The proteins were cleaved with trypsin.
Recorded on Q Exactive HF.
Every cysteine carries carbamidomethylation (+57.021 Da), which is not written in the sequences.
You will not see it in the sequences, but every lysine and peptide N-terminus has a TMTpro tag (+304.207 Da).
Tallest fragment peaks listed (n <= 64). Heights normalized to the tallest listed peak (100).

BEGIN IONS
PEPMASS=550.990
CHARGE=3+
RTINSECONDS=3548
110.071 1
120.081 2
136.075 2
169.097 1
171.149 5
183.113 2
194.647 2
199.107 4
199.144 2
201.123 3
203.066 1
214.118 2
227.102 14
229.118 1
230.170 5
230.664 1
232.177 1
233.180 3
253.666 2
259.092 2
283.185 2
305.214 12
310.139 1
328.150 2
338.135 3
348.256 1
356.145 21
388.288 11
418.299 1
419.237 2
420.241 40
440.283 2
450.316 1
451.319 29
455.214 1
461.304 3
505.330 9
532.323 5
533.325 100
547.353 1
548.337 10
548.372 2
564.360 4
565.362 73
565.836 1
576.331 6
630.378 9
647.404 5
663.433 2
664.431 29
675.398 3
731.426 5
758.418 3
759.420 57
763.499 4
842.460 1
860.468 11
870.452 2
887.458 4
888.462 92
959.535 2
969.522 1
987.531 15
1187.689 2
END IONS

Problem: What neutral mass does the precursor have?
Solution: Applying (m/z − 1.00728) × 3 yields 1649.948 Da.

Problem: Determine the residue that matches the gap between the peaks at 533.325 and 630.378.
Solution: The step is 97.053; proline (P) has residue mass 97.053 and matches it.

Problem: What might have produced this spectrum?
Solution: DIPEEVVNK (prob. 0.99)

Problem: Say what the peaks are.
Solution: 451.32 is y1 +K, 565.36 is y2 +N, 283.19 is y2++, 664.43 is y3 +V, 763.50 is y4 +V, 420.24 is b1 +D, 533.33 is b2 +I, 630.38 is b3 +P, 759.42 is b4 +E, 888.46 is b5 +E, 987.53 is b6 +V, 547.35 is y2-H2O, 548.34 is y2-NH3, 647.40 is y3-NH3, 870.45 is b5-H2O, 969.52 is b6-H2O, 505.33 is a2, 731.43 is a4, 860.47 is a5, 959.54 is a6, 171.15 is int VV-CO, 199.11 is int PE-CO, 199.14 is int VV, 201.12 is int EV-CO, 214.12 is int VN, 227.10 is int PE, 229.12 is int EV, 259.09 is int EE, 338.14 is int PEE-H2O, 356.15 is int PEE, 455.21 is int PEEV, 305.21 is whole tag

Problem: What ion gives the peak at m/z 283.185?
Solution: m/z 283.185 corresponds to y2++, i.e. the last 2 residues (NK), charge 2+.

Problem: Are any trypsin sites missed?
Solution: Zero.

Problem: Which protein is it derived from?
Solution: Sulfotransferase 1 family member D1 (Sult1d1, G3V9R3), residues 214 to 222.

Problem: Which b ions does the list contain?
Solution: b1, b2, b3, b4, b5 and b6.